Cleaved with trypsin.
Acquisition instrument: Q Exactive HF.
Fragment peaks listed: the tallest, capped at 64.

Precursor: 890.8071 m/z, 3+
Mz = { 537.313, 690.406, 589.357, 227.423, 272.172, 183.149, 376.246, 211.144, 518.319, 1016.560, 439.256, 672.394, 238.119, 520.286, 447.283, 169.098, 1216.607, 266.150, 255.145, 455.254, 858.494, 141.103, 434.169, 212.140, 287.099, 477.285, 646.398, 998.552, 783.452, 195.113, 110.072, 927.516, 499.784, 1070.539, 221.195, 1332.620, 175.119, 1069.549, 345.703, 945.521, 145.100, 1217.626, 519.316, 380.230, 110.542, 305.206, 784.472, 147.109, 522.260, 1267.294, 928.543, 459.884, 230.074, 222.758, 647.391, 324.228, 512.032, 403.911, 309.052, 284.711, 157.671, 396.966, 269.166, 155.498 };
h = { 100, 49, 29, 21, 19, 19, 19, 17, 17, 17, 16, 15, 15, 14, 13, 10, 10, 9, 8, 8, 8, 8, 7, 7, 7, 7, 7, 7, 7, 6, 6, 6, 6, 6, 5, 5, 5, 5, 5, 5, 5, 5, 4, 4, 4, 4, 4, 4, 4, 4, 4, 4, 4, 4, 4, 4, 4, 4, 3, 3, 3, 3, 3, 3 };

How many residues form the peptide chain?
Peptide length = 24 residues.

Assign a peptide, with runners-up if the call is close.
1) [iTRAQ8plex]-AAAATPASAPLLDFGNDFVPPAPR (confident)

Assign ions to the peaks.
{"y5+": 537.31, "b5+": 690.41, "b4+": 589.36, "y2+": 272.17, "PL-CO internal": 183.15, "b1+": 376.25, "PL internal": 211.14, "b3+": 518.32, "b9+": 1016.56, "PLLD internal": 439.26, "b5-H2O+": 672.39, "y5-NH3+": 520.29, "b2+": 447.28, "PA internal": 169.10, "y11+": 1216.61, "PPA internal": 266.15, "y2-NH3+": 255.15, "b7+": 858.49, "PA-CO internal": 141.10, "DFGN internal": 434.17, "GND internal": 287.10, "b9-H2O+": 998.55, "y7+": 783.45, "PP internal": 195.11, "b8-H2O+": 927.52, "y1+": 175.12, "y10+": 1069.55, "b8+": 945.52, "ND internal": 230.07, "PLL internal": 324.23, "y5++": 269.17}